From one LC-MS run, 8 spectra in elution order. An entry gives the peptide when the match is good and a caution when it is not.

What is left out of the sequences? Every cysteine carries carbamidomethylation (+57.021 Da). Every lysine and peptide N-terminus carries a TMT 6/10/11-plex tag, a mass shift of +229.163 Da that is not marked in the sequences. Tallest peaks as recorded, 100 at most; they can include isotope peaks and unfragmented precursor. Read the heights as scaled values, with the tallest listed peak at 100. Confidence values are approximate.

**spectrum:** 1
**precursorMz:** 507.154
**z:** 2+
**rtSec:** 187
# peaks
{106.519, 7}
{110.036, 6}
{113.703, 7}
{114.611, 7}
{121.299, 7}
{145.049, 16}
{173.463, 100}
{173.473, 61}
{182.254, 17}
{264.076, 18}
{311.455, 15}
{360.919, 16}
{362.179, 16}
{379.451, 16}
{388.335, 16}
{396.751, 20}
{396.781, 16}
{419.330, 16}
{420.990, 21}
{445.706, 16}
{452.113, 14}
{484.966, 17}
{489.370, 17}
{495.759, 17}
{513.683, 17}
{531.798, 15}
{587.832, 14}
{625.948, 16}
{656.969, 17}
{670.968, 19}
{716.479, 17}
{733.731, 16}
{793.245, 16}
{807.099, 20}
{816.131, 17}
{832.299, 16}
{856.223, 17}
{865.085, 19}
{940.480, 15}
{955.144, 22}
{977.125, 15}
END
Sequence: no confident match

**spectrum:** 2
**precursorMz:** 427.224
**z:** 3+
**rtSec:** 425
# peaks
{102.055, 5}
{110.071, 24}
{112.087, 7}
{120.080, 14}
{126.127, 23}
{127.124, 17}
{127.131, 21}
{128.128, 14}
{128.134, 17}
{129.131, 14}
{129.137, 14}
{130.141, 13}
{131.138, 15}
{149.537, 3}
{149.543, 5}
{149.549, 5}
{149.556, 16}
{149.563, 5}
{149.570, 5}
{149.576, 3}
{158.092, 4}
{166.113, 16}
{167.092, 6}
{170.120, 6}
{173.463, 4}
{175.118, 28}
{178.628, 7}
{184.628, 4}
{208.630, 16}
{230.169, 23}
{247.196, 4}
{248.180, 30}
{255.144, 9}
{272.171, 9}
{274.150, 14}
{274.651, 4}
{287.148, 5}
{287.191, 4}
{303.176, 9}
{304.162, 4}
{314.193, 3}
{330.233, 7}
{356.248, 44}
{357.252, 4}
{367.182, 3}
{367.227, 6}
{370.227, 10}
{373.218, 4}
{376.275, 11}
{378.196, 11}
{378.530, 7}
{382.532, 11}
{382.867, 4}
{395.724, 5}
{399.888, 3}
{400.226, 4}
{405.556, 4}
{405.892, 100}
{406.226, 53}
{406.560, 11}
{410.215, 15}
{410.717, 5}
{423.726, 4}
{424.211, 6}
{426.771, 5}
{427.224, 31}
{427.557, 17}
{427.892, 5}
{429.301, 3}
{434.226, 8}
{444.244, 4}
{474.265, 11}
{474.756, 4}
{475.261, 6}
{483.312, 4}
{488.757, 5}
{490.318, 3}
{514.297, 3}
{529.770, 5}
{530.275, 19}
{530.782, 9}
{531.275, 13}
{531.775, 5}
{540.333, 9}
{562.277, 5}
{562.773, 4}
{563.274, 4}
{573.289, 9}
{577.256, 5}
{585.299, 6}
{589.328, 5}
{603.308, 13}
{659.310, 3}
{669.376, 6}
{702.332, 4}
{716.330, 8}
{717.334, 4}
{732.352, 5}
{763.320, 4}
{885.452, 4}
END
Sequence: GM(+15.99)LGESERR
ID confidence: low
Peak annotations: 405.892 is precursor-CH4SO+++ | 406.226 is precursor-CH4SO+++ M+1 | 427.224 is precursor+++ | 175.118 is y1+ | 126.127 is reporter ion | 230.169 is tag ion | 127.131 is reporter ion | 128.134 is reporter ion | 127.124 is reporter ion | 427.557 is precursor+++ M+1 | 166.113 is y2++ | 131.138 is reporter ion | 128.128 is reporter ion | 129.137 is reporter ion | 129.131 is reporter ion | 274.150 is y4++ | 130.141 is reporter ion | 406.560 is precursor-CH4SO+++ M+2 | 370.227 is b2-CH4SO+ | 540.333 is b4-CH4SO+ | 434.226 is b2+ | 716.330 is y6-NH3+ | 112.087 is imm. R-NH3 | 669.376 is b5-CH4SO+ | 427.892 is precursor+++ M+2 | 102.055 is imm. E | 287.191 is b1+ | 158.092 is y1-NH3+ | 885.452 is b7-CH4SO+ | 483.312 is b3-CH4SO+ | 274.651 is y4++ M+1 | 423.726 is y7++ | 717.334 is y6-NH3+ M+1 | 659.310 is y5-NH3+ | 367.182 is y6++ | 314.193 is y2-NH3+

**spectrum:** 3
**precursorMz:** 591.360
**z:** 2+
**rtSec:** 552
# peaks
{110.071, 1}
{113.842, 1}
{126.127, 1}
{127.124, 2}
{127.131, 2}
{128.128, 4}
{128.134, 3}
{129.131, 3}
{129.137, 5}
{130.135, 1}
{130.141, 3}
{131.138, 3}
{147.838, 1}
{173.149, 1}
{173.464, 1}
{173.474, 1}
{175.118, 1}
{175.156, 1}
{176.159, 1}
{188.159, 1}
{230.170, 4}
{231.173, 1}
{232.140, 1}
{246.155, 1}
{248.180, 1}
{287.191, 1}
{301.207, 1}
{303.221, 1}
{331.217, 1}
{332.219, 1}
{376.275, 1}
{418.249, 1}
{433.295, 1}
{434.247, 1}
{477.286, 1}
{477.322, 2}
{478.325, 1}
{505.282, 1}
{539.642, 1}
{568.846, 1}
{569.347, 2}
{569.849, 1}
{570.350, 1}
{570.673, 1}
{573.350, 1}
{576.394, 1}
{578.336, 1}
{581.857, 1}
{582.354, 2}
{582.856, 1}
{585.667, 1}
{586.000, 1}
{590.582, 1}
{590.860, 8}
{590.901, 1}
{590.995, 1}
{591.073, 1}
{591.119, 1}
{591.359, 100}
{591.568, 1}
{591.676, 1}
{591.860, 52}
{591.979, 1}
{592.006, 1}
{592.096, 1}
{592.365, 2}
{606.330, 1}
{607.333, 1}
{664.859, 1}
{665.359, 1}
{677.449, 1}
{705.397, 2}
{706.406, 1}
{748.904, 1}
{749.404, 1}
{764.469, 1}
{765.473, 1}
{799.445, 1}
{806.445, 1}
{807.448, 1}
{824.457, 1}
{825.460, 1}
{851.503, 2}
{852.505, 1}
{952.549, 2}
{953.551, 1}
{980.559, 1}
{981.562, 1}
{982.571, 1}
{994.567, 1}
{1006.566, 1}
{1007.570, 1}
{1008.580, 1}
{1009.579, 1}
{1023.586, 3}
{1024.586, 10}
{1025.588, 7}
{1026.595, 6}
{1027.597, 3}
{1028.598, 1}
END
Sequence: TSSSLTK
ID confidence: very low
Peak annotations: 591.359 is precursor++ | 591.860 is precursor++ M+1 | 129.137 is reporter ion | 128.128 is reporter ion | 230.170 is tag ion | 128.134 is reporter ion | 129.131 is reporter ion | 131.138 is reporter ion | 130.141 is reporter ion | 582.354 is precursor-H2O++ | 851.503 is y6+ | 477.322 is y2+ | 127.131 is reporter ion | 127.124 is reporter ion | 705.397 is b5+ | 331.217 is b1+ | 582.856 is precursor-H2O++ M+1 | 764.469 is y5+ | 376.275 is y1+ | 126.127 is reporter ion | 852.505 is y6+ M+1 | 806.445 is b6+ | 418.249 is b2+ | 505.282 is b3+ | 303.221 is a1+ | 706.406 is b5+ M+1 | 807.448 is b6+ M+1 | 231.173 is tag ion M+1 | 765.473 is y5+ M+1 | 478.325 is y2+ M+1 | 130.135 is reporter ion | 332.219 is b1+ M+1 | 477.286 is a3+

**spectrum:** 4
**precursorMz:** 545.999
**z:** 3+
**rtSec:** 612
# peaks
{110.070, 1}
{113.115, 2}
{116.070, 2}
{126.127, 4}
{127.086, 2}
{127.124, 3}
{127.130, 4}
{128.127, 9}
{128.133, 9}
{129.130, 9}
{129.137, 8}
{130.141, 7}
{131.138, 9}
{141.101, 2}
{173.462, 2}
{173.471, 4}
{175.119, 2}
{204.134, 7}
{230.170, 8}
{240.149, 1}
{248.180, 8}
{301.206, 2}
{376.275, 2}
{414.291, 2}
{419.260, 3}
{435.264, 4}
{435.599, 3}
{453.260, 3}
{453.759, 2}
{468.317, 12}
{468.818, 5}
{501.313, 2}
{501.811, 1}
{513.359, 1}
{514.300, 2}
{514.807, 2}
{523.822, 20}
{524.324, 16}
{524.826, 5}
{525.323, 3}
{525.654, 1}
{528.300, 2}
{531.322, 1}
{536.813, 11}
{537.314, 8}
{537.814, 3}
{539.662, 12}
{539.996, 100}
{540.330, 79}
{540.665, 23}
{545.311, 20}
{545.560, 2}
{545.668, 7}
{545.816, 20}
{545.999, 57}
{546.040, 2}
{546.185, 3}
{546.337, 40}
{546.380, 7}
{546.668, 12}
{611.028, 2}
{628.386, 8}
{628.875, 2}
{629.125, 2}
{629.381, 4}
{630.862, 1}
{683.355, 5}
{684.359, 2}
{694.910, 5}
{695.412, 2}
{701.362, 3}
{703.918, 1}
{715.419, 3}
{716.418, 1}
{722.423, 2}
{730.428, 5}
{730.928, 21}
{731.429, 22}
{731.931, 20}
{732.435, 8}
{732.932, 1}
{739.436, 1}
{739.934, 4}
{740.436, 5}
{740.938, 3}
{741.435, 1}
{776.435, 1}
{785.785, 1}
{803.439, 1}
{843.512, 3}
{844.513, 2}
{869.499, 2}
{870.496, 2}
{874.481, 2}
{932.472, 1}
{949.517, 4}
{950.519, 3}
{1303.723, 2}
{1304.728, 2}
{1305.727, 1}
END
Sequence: no confident match

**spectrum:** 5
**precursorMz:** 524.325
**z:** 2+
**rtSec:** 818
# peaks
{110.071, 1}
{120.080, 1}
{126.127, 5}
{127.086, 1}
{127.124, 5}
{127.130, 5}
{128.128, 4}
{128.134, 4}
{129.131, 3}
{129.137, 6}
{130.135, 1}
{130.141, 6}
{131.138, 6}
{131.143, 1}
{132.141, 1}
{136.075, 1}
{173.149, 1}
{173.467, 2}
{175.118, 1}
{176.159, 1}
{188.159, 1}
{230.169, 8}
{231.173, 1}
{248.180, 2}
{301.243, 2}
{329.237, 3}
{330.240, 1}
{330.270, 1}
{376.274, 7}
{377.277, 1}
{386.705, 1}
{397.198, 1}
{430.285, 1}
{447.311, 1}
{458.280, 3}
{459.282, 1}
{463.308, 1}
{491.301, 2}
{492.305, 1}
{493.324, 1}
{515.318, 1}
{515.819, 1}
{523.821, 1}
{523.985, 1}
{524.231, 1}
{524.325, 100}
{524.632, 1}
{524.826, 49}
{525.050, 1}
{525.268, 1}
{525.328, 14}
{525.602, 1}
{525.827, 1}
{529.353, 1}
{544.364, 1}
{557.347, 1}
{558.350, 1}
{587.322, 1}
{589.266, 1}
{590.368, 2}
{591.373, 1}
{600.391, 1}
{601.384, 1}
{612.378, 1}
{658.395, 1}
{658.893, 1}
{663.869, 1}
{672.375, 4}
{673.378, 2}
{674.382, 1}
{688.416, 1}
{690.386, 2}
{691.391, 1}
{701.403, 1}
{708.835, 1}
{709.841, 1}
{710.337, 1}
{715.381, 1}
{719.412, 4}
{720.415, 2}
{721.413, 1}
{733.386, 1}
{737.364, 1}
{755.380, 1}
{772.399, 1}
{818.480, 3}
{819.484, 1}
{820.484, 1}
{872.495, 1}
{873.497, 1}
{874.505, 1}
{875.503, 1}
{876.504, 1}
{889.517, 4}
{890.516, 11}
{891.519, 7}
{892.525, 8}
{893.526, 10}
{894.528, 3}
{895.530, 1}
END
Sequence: unknown

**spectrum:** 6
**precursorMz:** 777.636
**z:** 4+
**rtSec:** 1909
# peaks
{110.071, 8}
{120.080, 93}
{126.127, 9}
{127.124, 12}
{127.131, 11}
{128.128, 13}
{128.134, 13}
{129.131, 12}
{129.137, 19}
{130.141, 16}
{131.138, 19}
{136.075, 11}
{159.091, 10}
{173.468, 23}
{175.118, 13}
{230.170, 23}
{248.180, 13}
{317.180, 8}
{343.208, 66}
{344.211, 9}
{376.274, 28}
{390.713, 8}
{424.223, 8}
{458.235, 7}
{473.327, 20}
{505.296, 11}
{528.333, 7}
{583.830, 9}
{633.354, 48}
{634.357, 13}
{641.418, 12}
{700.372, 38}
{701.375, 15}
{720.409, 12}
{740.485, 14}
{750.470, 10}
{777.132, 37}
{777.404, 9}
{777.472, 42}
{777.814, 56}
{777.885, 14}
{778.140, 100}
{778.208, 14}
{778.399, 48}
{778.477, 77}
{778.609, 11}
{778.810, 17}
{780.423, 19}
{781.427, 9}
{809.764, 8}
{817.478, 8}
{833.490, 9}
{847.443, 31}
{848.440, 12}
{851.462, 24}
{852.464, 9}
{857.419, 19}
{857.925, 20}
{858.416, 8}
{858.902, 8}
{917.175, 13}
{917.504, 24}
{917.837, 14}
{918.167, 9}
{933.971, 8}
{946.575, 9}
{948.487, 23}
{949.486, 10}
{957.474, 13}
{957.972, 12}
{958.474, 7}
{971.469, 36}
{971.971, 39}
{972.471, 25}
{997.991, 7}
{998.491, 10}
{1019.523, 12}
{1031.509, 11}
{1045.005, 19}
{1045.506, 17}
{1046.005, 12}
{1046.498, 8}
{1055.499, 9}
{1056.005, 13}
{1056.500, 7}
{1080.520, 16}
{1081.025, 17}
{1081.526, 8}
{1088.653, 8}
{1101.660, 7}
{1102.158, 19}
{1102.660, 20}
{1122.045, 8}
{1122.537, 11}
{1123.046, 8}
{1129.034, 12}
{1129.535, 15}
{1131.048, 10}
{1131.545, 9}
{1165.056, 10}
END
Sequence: unidentified

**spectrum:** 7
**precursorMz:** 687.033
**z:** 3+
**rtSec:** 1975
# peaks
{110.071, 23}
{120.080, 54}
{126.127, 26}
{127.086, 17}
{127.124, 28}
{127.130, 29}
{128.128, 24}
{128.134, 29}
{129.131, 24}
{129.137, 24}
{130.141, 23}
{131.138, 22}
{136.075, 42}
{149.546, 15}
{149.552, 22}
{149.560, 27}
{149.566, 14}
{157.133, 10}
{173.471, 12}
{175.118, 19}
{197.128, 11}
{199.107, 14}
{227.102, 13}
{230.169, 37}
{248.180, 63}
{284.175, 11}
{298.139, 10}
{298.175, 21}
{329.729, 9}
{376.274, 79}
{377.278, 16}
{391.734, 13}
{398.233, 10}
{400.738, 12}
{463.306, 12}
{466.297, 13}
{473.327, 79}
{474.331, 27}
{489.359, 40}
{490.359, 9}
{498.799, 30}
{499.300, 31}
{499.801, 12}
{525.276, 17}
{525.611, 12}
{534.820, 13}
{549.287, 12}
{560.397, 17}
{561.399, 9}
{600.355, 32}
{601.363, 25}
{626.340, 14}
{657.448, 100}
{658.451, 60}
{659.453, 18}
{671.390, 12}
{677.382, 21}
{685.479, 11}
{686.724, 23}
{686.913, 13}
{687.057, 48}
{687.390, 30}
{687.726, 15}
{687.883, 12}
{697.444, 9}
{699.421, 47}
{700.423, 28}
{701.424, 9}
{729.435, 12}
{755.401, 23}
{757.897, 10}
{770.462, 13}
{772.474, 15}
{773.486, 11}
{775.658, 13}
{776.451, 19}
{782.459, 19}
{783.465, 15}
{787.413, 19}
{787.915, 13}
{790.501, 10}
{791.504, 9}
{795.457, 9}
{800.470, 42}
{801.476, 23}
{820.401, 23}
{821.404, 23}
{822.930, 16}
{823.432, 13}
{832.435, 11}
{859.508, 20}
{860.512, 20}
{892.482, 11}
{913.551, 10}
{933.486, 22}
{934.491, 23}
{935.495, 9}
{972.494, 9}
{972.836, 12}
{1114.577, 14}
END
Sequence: unknown

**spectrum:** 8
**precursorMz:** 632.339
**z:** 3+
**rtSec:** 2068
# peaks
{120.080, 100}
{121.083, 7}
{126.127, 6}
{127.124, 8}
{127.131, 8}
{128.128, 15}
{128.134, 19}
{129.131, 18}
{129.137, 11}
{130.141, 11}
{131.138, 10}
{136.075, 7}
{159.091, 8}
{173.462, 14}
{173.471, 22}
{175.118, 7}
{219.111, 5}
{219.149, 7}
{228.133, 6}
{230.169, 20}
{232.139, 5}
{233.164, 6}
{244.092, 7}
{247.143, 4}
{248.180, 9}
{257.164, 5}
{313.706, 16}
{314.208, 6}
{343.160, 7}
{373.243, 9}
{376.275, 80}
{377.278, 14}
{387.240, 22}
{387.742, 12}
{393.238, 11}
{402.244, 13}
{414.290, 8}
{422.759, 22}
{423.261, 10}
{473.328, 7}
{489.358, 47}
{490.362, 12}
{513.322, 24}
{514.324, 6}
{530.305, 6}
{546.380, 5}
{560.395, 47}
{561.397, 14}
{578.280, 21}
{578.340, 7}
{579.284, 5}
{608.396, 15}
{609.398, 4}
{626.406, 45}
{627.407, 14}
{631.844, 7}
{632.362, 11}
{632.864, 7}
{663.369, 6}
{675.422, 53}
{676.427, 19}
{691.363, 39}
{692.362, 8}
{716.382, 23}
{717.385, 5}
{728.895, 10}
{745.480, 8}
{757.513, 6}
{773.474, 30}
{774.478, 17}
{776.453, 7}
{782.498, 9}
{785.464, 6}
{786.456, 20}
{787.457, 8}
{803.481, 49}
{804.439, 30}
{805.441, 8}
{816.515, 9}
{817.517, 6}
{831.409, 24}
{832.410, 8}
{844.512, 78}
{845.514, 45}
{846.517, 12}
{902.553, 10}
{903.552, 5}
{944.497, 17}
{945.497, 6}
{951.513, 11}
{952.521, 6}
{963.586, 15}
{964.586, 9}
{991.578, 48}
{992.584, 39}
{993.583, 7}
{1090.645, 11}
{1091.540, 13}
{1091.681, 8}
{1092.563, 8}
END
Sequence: TSCLLFLDWQGLGR
ID confidence: very high
Theoretical neutral mass: 1893.9974 Da
Peak annotations: 120.080 is imm. F | 691.363 is b4+ | 804.439 is b5+ | 831.409 is y7+ | 716.382 is y6+ | 578.280 is b3+ | 230.169 is tag ion | 128.134 is reporter ion | 129.131 is reporter ion | 944.497 is y8+ | 128.128 is reporter ion | 402.244 is y4+ | 130.141 is reporter ion | 129.137 is reporter ion | 951.513 is b6+ | 131.138 is reporter ion | 692.362 is b4+ M+1 | 805.441 is b5+ M+1 | 159.091 is imm. W | 832.410 is y7+ M+1 | 127.131 is reporter ion | 127.124 is reporter ion | 776.453 is a5+ | 121.083 is imm. F M+1 | 175.118 is y1+ | 228.133 is internal GLG | 126.127 is reporter ion | 530.305 is y5+ | 663.369 is a4+ | 945.497 is y8+ M+1 | 952.521 is b6+ M+1 | 232.139 is y2+ | 579.284 is b3+ M+1 | 717.385 is y6+ M+1

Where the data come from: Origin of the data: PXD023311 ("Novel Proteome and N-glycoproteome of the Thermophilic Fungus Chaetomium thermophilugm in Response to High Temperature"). The sample was obtained from Thermochaetoides thermophila. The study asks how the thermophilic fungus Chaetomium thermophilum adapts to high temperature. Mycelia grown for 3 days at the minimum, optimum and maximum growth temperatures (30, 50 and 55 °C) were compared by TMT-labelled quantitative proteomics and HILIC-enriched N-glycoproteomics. Conditions of this sample: strain: CGMCC 3.17990; material: mycelium; medium: CCM medium; time: 3 days growth; temperature: 30, 50 and 55 °C mixed in one TMT set; fraction: 10. Digestion was done with trypsin. MS instrument: Q Exactive Plus | fragmentation: HCD.